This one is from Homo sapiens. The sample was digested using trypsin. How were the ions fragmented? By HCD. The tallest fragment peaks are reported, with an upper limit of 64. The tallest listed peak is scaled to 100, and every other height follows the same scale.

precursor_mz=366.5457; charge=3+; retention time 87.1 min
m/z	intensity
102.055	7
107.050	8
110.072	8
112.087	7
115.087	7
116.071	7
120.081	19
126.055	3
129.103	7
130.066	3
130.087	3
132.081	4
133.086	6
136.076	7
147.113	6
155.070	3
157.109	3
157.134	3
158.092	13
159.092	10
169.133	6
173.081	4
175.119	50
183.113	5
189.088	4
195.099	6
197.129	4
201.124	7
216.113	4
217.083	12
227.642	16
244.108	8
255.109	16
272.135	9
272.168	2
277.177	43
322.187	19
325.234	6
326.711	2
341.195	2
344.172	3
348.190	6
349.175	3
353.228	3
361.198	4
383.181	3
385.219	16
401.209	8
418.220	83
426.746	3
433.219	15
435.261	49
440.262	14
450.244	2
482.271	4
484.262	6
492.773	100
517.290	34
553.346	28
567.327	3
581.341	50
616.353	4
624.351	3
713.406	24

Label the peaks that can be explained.
y1 +R at 175.119, y2 +W at 361.198, y3 +G at 418.220, y4 +V at 517.290, y5 +V at 616.353, y6 +P at 713.406, y7^2 +R at 435.261, y8^2 +D at 492.773, b3 +LDR at 385.219, b4 +P at 482.271, b5 +V at 581.341, y1-H2O at 157.109, y1-NH3 at 158.092, y2-NH3 at 344.172, y7-NH3^2 at 426.746, y8-NH3^2 at 484.262, a2 at 201.124, a5 at 553.346, internal-PV-CO at 169.133, internal-PV at 197.129, internal-GW-CO at 216.113, internal-GW at 244.108, internal-DR at 272.135, internal-RPV at 353.228, immonium R-NH3 at 112.087, immonium W at 159.092

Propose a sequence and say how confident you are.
{"LDRPVVGWR": "almost certain"}

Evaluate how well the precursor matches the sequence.
With a calculated m/z of 366.5453, the error comes to +1.0 ppm.

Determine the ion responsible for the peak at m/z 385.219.
What appears at m/z 385.219 is b3, namely the first 3 residues (LDR), charge 1+.

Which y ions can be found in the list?
y1, y2, y3, y4, y5, y6, y7 and y8.

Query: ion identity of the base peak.
m/z 492.773 is identified as y8^2, representing the last 8 residues (DRPVVGWR), charge 2+.